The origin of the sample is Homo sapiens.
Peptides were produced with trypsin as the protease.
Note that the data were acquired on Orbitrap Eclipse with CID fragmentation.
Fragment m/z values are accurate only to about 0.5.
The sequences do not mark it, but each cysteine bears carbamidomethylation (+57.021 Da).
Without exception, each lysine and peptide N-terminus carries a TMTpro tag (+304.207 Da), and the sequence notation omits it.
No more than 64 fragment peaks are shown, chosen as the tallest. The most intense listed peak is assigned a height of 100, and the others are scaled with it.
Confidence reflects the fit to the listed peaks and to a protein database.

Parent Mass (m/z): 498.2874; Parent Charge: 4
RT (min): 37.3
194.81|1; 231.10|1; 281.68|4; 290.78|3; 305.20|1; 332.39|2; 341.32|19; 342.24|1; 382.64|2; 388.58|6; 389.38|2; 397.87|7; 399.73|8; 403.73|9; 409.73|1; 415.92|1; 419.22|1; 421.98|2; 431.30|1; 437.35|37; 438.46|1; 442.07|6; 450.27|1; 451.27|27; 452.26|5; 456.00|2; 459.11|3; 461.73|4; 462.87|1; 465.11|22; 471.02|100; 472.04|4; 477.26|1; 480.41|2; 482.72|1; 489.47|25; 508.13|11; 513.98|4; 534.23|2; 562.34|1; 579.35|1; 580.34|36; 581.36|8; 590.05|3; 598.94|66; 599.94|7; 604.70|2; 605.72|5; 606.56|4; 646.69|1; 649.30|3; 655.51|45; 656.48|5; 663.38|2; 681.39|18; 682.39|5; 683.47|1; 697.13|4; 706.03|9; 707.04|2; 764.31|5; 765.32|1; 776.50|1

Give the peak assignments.
* 451.27 = y_1
* 580.34 = y_2
* 290.78 = y_2^2+
* 681.39 = y_3
* 341.32 = y_3^2+
* 397.87 = y_4^2+
* 649.30 = b_3
* 764.31 = b_4
* 598.94 = b_5^2+
* 655.51 = b_6^2+
* 706.03 = b_7^2+
* 403.73 = y_5-H2O^3+
* 452.26 = y_1 M+1
* 581.36 = y_2 M+1
* 682.39 = y_3 M+1
* 765.32 = b_4 M+1

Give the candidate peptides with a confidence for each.
NDDDKLTEK
Posterior probability: 99%

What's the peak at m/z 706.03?
At m/z 706.03 the ion is b_7^2+, which denotes the first 7 residues (NDDDKLT), charge 2+.

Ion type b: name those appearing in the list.
b3, b4, b5, b6 and b7.